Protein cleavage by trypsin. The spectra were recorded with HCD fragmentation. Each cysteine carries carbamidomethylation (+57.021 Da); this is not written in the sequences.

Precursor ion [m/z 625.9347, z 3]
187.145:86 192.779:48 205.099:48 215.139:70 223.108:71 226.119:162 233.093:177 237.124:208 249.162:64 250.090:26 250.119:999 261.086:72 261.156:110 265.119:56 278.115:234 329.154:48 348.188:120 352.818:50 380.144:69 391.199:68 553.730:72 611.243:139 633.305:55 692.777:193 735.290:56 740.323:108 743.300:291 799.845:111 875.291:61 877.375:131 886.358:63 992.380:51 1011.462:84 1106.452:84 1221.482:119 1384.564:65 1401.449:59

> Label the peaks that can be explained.
250.12 a2 | 743.30 y12++ | 278.12 b2 | 237.12 int. TY-CO | 692.78 y11++ | 611.24 y10++ | 877.38 y7 | 348.19 y3 | 1221.48 y10 | 799.85 y13++ | 261.16 y2 | 740.32 y6 | 187.15 int. IT-CO | 1106.45 y9 | 553.73 y9++ | 261.09 b2-NH3 | 215.14 int. IT | 380.14 int. TYD | 391.20 b3 | 265.12 int. TY

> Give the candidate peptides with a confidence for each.
NYITYDNDHDNYSNK (prob. 0.99)